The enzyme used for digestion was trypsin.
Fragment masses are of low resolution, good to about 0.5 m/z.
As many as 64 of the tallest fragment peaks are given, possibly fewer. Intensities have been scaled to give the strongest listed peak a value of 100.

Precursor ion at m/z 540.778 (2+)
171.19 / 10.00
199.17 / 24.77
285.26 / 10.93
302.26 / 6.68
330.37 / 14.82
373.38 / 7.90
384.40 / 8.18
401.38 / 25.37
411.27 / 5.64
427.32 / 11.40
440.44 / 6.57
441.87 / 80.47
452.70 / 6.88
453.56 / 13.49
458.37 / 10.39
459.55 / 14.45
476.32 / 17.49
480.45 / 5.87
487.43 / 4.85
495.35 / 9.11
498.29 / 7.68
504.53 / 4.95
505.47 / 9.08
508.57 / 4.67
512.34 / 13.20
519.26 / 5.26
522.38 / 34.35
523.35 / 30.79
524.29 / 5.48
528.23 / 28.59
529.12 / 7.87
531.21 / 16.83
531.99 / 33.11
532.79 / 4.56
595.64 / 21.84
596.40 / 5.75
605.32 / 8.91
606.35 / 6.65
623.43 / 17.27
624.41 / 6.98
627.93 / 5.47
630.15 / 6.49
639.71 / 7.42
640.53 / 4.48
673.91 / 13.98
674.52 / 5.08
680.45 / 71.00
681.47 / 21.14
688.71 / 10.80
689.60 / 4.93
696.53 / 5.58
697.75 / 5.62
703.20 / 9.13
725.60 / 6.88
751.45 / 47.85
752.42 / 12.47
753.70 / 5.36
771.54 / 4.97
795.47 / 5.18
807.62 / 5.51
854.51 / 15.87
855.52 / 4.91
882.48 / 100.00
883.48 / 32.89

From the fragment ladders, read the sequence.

Neutral mass 1079.541 Da (precursor m/z 540.778, 2+).

y ladder from the C-terminus, baseline water + proton = 19.018:
y 476.32: +457.30 = residues left unassigned
y 623.43: +147.11 = F
y 680.45: +57.02 = G
y 751.45: +71.00 = A
y 882.48: +131.03 = M
Last y ion to MH+: 198.07 = tentatively P + T, or V + V, order unknown

b ions read from the N-terminal end; the starting point is a proton (1.007):
b2 199.17: +198.16 = tentatively P + T, or V + V, order unknown
b3 330.37: +131.20 = M
b4 401.38: +71.01 = A
b5 458.37: +56.99 = G
b6 605.32: +146.95 = F
Last b ion to MH+ minus water: 457.22 = residues left unassigned

These steps get as far as <gap 198.16>MAGF<gap 457.30>, leaving the gaps open.

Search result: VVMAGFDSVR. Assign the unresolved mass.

The gap of 198.16 is VV, calculated 198.137.
The gap of 457.30 is DSVR, calculated 457.228.
Whole peptide: calculated 1079.543 Da, measured 1079.541.

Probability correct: 99%
Marked peaks: a2 (171.19), b2 (199.17), a3 (302.26), b3 (330.37), a4 (373.38), b4 (401.38), b5-H2O (440.44), y8++ (441.87), b5 (458.37), y4 (476.32), precursor-H2O++ (531.99), b6 (605.32), y5 (623.43), y5 13C (624.41), y6 (680.45), y6 13C (681.47), y7 (751.45), y7 13C (752.42), y8 (882.48), y8 13C (883.48)